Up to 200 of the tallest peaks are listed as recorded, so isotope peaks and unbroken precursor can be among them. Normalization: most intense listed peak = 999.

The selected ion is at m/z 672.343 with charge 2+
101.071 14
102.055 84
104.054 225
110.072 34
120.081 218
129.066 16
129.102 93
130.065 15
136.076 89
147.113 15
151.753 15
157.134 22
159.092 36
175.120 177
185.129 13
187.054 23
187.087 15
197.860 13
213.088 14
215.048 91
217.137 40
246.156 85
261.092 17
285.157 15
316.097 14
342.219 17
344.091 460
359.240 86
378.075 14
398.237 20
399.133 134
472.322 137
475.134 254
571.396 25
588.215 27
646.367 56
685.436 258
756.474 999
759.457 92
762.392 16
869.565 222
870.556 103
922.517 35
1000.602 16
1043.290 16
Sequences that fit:
#1 C[+39.9949]AEMIANVILAR [75%]
Fragment ions: 102.055 -> immonium E; 104.054 -> immonium M; 157.134 -> int IA-CO; 175.120 -> y1+; 185.129 -> int IA; 187.054 -> a2+; 215.048 -> b2+; 246.156 -> y2+; 261.092 -> int EM; 285.157 -> int ANV; 316.097 -> a3+; 342.219 -> y3-NH3+; 344.091 -> b3+; 359.240 -> y3+; 398.237 -> int IANV; 472.322 -> y4+; 475.134 -> b4+; 571.396 -> y5+; 588.215 -> b5+; 685.436 -> y6+; 756.474 -> y7+; 869.565 -> y8+; 1000.602 -> y9+

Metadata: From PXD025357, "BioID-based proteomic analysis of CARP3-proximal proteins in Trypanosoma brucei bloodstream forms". The material is from Trypanosoma brucei. Conditions of this sample: material: cells; time: bloodstream form. Cleaved with trypsin. The mass spectrometer used for acquisition was Q Exactive. Note that fragments of known charge are reported as if singly charged.